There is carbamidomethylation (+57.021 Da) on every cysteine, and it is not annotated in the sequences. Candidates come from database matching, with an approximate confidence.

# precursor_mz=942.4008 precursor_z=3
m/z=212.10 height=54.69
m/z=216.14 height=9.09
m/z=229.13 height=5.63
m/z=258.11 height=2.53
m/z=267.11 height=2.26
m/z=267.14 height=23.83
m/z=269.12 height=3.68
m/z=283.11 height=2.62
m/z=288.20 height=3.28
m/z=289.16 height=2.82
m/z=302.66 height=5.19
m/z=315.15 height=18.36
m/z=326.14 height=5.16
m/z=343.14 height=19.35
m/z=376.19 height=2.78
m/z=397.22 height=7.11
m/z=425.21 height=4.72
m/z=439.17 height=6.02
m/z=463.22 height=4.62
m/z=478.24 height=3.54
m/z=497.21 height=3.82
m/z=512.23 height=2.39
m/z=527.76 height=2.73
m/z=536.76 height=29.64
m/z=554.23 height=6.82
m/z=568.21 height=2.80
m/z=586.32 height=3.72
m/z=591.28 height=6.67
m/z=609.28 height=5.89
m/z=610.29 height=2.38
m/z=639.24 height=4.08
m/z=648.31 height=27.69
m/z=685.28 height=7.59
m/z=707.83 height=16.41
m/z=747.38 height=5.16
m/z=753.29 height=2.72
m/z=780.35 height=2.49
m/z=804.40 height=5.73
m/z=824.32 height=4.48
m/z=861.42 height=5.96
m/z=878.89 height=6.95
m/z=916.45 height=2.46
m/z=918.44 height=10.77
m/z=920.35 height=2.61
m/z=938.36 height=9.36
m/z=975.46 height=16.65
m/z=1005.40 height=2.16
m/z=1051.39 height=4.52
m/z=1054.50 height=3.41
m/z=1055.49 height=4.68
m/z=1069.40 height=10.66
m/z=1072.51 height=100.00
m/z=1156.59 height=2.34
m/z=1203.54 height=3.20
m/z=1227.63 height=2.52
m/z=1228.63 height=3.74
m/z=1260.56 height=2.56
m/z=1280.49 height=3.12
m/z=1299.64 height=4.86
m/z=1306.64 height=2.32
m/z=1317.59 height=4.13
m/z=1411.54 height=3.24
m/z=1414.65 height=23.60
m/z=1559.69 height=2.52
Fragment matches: {"y3": 289.16, "y4": 376.19, "y5": 463.22, "y7": 591.28, "y8": 648.31, "y9": 747.38, "y10": 804.40, "y11": 861.42, "y12": 918.44, "y13": 975.46, "y14": 1072.51, "y14++": 536.76, "y15": 1203.54, "y16": 1260.56, "y17": 1317.59, "y18": 1414.65, "y18++": 707.83, "y22++": 878.89, "b3": 439.17, "b4": 568.21, "b5": 639.24, "b7": 753.29, "b8": 824.32, "b10": 938.36, "b11": 1069.40, "b14": 1280.49, "b15": 1411.54, "y14-H2O": 1054.50, "y14-NH3": 1055.49, "y14-H2O++": 527.76, "b10-H2O": 920.35, "b11-CH4SO": 1005.40, "b11-H2O": 1051.39, "a2": 283.11, "internal PGG": 212.10, "internal QE": 258.11, "internal PGGG": 269.12, "internal PGGGG": 326.14, "internal GGMP": 343.14, "internal PGGGGV": 425.21}
Candidate sequences:
#1 M[+15.9949]YQEAGGAGGMPGGMPGGMPGGGGVGGASSGGR (prob. 99%)
Mods: oxidation on M1 | Chemical formula: C112H177N37O41S4 | Theoretical neutral mass: 2824.1786 Da | Precursor error: +0.7 ppm | Matched intensity: 76% | Backbone bonds with an ion: 23 of 32 | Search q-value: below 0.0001 | Source protein: Heat shock 70 kDa protein 4 (EmuJ_001085400, A0A068YEZ5) | Taxon: Echinococcus multilocularis

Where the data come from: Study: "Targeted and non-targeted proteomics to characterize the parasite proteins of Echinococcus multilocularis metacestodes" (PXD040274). The biological source of the sample is Echinococcus multilocularis. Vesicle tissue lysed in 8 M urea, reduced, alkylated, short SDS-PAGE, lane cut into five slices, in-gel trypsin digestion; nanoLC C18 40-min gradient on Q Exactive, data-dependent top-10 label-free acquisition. Experimental condition: material: metacestode vesicle tissue; method: nanoLC C18, Q Exactive, data-dependent label-free. Protease for the digest: trypsin. The peptide ions were fragmented by HCD.